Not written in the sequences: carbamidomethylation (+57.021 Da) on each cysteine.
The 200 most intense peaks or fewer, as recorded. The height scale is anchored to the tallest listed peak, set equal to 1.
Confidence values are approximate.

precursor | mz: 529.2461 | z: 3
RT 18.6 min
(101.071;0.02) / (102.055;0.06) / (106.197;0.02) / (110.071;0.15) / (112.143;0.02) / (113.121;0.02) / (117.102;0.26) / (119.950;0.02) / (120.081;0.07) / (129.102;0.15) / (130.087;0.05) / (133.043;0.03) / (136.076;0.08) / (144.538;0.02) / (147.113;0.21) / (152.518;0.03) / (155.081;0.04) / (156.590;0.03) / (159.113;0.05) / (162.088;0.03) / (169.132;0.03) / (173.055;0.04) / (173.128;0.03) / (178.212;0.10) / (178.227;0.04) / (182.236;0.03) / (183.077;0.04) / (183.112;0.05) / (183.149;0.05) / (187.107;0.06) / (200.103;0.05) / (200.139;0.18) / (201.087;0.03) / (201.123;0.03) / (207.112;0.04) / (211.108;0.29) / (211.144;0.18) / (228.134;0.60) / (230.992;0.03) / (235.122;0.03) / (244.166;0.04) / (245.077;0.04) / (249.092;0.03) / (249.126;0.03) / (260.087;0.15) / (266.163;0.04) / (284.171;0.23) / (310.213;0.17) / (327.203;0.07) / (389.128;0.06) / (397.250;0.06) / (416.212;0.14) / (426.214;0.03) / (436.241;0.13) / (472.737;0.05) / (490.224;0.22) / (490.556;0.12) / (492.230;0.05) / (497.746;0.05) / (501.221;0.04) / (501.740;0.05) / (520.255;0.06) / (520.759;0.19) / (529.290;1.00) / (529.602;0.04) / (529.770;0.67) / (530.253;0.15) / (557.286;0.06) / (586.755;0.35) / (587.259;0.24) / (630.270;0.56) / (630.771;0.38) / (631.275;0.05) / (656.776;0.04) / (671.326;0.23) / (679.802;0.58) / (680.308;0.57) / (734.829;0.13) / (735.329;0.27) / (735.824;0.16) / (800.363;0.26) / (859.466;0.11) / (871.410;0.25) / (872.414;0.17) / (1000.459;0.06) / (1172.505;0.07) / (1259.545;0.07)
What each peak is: 228.13: b2 | 679.80: y12^2+ | 680.31: y12^2+ M+1 | 630.27: y11^2+ | 630.77: y11^2+ M+1 | 586.76: y10^2+ | 211.11: b2-17 | 735.33: y13-17^2+ | 800.36: y6 | 871.41: y7 | 587.26: y10^2+ M+1 | 284.17: y2 | 671.33: y5 | 147.11: y1 | 200.14: a2 | 872.41: y7 M+1 | 735.82: y13-17^2+ M+1 | 110.07: imm H | 260.09: int(SGD) | 129.10: y1-18 | 734.83: y13-18^2+ | 1172.51: y10 | 1259.55: y11 | 327.20: b3 | 397.25: y3 | 1000.46: y8 | 187.11: int(VS) | 389.13: int(SGDE) | 557.29: y4 | 102.06: imm E | 631.28: y11^2+ M+2 | 159.11: int(VS-28) | 130.09: y1-17 | 266.16: y2-18 | 245.08: int(DE) | 173.06: int(GD) | 183.08: int(EA-18) | 201.09: int(EA) | 133.04: imm C(cam) | 101.07: imm Q
Proposed peptides:
* VQVSGDEAENCIHK, 99%
Calculated monoisotopic mass: 1584.7202 Da
Error: -2.4 ppm
Explained intensity: 60%
Cleavages seen: 11 of 13
Observed mass: 1584.716 Da
Peptide ends: one end was not made by the enzyme

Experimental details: Recorded for this sample: run type: standard; material: synthetic tryptic peptide pool. Precursors were fragmented using HCD; instrument: Orbitrap Fusion ETD. Material: synthetic peptides.